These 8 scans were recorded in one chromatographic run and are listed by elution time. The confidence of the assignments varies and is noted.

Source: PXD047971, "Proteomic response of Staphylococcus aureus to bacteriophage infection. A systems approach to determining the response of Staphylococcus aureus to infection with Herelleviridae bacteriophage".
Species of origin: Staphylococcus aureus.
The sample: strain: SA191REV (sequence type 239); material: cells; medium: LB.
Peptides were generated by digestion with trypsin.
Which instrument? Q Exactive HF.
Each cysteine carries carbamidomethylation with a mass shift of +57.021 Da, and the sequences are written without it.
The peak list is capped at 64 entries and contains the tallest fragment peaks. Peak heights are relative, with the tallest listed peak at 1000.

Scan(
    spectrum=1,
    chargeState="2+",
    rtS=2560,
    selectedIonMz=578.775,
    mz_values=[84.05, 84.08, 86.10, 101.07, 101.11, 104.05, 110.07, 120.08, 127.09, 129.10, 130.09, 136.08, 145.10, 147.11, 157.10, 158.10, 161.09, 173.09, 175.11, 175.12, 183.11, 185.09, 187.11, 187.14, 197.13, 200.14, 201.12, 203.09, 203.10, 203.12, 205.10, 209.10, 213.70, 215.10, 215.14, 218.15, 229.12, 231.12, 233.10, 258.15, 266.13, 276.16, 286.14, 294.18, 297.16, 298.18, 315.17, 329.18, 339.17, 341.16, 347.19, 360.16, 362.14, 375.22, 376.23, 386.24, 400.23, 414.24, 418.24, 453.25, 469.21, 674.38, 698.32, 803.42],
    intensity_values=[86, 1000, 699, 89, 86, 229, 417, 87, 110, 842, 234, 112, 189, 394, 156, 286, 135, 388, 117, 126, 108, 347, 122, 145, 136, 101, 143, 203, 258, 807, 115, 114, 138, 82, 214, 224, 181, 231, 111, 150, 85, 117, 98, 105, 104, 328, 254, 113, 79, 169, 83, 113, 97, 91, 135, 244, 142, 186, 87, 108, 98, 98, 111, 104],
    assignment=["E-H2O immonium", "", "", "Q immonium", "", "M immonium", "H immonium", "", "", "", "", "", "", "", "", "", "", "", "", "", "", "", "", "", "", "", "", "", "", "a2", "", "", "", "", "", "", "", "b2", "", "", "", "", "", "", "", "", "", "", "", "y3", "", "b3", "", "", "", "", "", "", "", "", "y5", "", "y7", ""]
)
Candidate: MVEVTQGAHAN, 0.55

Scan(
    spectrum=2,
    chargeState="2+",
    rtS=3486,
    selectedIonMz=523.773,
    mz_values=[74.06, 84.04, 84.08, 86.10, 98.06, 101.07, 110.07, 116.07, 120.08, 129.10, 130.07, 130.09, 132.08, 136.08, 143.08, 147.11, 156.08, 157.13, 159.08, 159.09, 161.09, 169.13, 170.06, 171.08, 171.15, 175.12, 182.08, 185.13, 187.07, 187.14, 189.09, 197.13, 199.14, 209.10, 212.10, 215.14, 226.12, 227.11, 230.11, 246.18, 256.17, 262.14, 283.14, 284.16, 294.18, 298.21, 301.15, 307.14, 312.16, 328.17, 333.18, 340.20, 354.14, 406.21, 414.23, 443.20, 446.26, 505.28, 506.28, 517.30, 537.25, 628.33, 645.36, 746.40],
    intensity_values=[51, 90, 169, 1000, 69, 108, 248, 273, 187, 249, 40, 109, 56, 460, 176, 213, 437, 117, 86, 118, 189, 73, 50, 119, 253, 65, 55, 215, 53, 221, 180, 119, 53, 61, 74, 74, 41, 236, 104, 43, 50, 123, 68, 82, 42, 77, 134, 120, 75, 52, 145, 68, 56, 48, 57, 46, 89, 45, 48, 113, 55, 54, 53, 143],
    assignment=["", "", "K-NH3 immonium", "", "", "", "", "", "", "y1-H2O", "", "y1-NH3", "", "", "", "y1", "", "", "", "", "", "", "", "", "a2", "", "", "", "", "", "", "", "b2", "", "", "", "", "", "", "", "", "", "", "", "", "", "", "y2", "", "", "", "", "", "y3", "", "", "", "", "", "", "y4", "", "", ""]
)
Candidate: VVDPVMVCK, 0.80

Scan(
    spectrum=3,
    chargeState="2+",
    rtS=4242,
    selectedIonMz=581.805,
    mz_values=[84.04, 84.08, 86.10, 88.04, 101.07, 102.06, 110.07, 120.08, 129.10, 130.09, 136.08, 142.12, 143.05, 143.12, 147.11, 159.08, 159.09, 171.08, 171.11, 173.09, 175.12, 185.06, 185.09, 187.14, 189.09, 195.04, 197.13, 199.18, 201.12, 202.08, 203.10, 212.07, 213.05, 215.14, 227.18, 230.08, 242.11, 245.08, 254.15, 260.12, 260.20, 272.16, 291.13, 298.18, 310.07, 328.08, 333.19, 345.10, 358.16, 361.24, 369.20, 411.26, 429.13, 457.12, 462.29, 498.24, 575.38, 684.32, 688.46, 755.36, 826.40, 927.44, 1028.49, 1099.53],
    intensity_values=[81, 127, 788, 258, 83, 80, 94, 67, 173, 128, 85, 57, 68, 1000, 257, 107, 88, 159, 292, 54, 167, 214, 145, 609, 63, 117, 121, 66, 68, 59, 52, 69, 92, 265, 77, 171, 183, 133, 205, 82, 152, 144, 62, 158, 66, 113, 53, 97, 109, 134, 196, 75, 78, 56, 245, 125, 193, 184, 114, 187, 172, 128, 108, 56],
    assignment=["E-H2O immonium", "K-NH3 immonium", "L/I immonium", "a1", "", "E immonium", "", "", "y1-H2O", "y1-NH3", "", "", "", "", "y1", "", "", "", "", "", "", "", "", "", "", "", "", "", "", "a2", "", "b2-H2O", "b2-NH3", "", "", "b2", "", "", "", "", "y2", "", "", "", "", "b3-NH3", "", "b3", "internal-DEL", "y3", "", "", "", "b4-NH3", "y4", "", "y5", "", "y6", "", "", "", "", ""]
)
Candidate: DNDELITTLK picked at isotope +1, 0.99
Modifications: none | Theoretical neutral mass: 1160.5925 Da | Bonds covered: 8 of 9 | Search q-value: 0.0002 | Protein: Redox-sensing transcriptional repressor Rex (rex, P60385) | Location: 134-143 | Taxon: Staphylococcus aureus

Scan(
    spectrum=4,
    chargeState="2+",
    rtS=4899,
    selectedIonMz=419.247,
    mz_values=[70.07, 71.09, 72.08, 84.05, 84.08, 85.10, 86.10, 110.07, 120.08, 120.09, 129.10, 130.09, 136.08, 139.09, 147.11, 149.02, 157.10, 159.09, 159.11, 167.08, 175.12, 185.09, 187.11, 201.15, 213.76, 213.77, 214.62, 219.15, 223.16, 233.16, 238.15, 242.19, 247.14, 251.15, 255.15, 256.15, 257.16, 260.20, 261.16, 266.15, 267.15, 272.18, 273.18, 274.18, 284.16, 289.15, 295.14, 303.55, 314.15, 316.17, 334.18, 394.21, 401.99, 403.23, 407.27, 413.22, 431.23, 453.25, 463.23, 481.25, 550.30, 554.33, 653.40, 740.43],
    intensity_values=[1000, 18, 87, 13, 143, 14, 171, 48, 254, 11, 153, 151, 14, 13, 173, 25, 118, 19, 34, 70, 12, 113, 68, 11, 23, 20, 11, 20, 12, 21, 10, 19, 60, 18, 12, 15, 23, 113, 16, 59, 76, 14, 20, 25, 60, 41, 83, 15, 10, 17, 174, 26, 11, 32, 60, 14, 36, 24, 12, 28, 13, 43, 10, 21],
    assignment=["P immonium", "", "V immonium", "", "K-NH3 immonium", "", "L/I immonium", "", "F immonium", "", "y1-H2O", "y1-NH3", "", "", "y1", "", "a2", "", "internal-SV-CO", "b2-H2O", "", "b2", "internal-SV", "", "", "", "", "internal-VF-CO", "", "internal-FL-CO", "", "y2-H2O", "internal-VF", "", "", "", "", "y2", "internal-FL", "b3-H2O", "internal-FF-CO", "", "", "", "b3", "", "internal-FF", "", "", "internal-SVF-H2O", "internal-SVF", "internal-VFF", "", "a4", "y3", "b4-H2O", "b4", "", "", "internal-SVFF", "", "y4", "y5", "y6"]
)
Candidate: PSVFFLK, 0.99
Modifications: none | Theoretical neutral mass: 836.4796 Da | Bonds covered: 6 of 6 | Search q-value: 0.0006

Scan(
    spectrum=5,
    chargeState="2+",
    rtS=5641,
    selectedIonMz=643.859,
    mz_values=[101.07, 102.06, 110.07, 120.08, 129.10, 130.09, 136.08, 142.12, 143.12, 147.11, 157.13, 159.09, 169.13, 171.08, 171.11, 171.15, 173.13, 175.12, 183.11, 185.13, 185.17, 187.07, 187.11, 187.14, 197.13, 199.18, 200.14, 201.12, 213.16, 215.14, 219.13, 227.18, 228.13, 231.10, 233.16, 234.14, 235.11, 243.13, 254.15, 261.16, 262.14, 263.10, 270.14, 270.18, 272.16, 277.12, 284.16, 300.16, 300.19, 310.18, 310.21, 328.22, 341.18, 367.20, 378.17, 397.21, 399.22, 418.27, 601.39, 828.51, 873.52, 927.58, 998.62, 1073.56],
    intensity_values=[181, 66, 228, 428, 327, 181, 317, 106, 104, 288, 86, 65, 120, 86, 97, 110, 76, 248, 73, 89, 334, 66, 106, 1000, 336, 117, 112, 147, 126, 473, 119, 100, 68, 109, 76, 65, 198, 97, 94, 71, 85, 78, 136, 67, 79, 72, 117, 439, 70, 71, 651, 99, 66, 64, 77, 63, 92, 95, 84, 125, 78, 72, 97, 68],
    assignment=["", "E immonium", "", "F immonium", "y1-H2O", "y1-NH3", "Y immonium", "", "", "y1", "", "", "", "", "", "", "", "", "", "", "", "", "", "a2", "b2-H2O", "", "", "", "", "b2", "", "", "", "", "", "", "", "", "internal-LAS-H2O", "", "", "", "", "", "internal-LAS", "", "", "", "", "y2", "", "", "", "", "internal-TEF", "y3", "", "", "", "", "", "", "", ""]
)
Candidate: TITEFLLASYK picked at isotope +1, 0.50

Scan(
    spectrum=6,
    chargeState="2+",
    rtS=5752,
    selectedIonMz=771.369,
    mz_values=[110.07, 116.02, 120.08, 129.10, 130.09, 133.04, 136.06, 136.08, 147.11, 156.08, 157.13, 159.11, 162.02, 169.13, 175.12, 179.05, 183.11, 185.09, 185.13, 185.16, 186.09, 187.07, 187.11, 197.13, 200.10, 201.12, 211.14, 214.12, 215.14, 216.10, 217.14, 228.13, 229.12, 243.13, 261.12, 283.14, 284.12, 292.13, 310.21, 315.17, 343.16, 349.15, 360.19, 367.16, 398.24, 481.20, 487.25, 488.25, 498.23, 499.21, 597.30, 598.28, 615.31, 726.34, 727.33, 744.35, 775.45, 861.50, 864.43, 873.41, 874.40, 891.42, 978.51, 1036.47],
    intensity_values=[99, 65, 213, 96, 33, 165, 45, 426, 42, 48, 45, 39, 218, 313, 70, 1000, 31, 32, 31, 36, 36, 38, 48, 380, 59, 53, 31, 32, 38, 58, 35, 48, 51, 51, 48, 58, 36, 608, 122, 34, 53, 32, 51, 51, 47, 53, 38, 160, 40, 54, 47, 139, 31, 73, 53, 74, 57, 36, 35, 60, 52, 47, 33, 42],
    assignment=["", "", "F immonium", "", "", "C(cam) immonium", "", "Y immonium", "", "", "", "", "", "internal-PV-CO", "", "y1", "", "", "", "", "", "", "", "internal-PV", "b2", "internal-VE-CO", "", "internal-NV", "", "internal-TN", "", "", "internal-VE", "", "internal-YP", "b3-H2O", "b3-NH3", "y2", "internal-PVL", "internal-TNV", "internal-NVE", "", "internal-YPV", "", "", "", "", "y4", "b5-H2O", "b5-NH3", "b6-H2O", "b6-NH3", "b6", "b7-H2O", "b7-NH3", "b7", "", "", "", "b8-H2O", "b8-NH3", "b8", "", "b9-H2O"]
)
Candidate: QATTNVEFYPVLC, 0.99
Modifications: only the fixed ones | Theoretical neutral mass: 1540.7232 Da | Bonds covered: 7 of 12 | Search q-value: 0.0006 | Protein: Elongation factor G (fusA, P68790) | Location: 246-258 | Taxon: Staphylococcus aureus | Termini: one end was not made by the enzyme

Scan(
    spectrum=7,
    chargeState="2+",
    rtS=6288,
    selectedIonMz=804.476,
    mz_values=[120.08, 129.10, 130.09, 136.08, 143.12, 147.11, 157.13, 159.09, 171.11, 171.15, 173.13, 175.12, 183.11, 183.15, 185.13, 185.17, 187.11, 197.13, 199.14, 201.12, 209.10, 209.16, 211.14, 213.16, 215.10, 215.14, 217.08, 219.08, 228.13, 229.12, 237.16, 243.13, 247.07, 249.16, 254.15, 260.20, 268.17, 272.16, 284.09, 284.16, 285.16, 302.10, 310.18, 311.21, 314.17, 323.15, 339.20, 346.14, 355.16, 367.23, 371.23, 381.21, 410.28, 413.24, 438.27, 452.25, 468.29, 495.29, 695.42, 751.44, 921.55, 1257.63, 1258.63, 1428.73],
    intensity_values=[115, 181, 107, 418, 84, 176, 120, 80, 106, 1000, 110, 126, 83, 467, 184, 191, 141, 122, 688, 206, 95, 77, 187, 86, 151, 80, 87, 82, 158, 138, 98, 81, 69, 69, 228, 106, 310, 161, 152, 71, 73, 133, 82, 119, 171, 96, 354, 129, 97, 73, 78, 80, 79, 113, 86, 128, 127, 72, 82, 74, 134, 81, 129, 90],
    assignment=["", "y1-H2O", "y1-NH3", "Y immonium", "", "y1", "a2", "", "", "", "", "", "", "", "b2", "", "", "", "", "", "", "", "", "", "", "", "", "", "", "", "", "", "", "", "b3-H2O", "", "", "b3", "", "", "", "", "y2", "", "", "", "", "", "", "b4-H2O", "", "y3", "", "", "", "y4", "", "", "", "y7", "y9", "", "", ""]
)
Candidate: LASLSTIGILSVAAYK picked at isotope +1, 0.99
Modifications: none | Theoretical neutral mass: 1605.9342 Da | Bonds covered: 8 of 15 | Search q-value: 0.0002

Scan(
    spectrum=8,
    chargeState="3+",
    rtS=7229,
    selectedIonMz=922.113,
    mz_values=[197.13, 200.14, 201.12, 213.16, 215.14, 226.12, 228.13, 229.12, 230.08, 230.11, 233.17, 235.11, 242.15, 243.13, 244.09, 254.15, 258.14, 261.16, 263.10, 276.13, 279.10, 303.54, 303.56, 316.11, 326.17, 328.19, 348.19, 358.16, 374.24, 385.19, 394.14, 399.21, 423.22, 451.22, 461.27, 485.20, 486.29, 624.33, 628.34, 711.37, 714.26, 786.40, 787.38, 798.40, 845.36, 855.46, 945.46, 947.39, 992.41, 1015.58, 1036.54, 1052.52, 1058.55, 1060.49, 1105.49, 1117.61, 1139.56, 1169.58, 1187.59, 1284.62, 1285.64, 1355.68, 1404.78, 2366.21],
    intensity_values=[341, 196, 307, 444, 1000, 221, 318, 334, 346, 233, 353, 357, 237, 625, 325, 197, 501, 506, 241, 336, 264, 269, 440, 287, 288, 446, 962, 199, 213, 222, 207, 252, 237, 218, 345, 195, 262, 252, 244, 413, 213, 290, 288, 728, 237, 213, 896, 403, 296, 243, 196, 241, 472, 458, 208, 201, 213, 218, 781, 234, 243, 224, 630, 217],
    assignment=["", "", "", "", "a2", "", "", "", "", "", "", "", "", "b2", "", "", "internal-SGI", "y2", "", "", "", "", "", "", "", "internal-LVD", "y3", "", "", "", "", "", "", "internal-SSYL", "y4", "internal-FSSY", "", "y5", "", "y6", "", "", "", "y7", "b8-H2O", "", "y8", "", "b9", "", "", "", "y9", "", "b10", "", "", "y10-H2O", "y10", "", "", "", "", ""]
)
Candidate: LESTTDDTELVDSGIEIFSSYLSNK picked at isotope +1, 0.99
Modifications: none | Theoretical neutral mass: 2762.3022 Da | Bonds covered: 12 of 24 | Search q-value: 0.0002